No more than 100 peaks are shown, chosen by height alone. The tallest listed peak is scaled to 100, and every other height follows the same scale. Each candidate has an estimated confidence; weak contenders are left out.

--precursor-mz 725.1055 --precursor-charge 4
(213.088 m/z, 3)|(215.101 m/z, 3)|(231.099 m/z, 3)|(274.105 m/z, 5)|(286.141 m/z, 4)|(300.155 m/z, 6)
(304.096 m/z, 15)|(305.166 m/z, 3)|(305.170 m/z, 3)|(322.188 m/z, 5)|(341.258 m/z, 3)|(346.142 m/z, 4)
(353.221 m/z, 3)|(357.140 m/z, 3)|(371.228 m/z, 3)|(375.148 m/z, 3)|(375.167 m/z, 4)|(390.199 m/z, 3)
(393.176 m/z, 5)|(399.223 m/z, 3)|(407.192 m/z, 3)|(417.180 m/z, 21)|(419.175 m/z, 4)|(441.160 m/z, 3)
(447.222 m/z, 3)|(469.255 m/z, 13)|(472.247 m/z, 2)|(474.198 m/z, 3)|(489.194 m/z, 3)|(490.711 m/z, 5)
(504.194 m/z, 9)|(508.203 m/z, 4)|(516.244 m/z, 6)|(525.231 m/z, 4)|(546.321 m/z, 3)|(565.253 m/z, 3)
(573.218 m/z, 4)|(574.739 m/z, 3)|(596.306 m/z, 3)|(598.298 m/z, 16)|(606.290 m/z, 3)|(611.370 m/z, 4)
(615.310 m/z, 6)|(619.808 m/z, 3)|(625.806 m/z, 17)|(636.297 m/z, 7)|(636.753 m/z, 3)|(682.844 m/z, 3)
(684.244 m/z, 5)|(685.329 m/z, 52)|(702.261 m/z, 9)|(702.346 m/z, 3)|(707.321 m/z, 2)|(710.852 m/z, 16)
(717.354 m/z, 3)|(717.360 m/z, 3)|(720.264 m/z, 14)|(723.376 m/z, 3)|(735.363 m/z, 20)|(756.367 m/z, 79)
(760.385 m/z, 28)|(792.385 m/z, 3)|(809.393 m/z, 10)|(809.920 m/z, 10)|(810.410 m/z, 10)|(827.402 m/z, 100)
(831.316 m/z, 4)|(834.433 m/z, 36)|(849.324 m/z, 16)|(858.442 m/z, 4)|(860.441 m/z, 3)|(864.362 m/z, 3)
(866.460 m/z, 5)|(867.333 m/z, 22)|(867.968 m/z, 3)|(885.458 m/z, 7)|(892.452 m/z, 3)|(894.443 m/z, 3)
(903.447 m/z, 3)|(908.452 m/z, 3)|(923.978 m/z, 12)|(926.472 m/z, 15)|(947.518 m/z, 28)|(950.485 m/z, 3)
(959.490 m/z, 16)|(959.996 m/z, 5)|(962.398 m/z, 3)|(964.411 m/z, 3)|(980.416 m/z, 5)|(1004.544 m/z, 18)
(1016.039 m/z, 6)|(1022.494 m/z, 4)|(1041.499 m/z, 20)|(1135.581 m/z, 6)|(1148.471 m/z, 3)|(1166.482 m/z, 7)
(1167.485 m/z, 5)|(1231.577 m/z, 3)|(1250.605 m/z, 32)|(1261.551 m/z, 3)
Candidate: none found
Observed mass: 2896.393 Da

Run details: Sample source (organism): Arabidopsis thaliana. The sample: extract: IgG bead affinity purification, in-gel tryptic digest. Proteolysis was carried out with trypsin. Mass spectrometer: maXis.